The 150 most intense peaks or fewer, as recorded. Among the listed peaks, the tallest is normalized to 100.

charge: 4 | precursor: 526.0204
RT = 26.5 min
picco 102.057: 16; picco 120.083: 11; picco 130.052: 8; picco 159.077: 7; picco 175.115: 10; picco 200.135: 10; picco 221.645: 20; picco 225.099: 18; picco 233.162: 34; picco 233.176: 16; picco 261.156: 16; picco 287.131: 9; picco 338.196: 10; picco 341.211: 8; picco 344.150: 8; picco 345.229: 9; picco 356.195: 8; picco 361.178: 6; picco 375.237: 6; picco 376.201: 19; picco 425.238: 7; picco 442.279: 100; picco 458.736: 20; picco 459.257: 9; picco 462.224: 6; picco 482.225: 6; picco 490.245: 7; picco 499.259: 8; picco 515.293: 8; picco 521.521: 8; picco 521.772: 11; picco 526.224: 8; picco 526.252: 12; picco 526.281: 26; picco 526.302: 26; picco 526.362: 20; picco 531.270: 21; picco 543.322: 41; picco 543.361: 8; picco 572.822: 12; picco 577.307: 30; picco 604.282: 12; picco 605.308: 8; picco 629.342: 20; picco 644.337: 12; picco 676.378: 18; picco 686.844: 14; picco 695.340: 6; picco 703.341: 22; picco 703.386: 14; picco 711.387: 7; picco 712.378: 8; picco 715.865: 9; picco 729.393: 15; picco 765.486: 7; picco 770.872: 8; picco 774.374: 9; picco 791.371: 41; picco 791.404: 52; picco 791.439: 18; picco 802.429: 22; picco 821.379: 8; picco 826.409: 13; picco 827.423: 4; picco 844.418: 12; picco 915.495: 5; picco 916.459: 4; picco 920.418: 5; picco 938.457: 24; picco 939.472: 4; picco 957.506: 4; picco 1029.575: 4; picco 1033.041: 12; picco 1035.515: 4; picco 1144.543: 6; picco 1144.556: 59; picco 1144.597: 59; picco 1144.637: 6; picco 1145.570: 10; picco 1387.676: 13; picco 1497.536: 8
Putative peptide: SHLEHVVNLDIDGETPAVR
Conf.: almost certain, 99%
Mods: none
Molecular formula: C90H145N27O31
Error: -3.6 ppm
Bond coverage: 11 of 18
Order not shown by the fragments: S1-H2, L3-H5, L9-D10, G13-E14, A17-R19
Marked peaks:
mz,ion
442.28,y4+
1144.56,b10+
543.32,y5+
703.34,b6+
802.43,b7+
221.65,y4++
458.74,b8++
629.34,b11++
225.10,b2+
102.06,imm E
729.39,y7+
686.84,b12++
826.41,y8-H2O+
604.28,b5+
844.42,y8+
521.77,precursor-NH3++++
345.23,y3+
712.38,y7-NH3+
356.20,y7-H2O++
521.52,precursor-H2O++++
770.87,b14-H2O++
711.39,y7-H2O+
916.46,b8+
957.51,y9+

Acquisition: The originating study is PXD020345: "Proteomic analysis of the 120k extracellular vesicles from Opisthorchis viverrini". Source organism: Opisthorchis viverrini. The sample: material: 120k extracellular vesicles from adult worm excretory/secretory products; medium: RPMI 1640 with 1% glucose; extract: surface peptides (trypsin shaving). Digestion: trypsin. Run on TripleTOF 6600.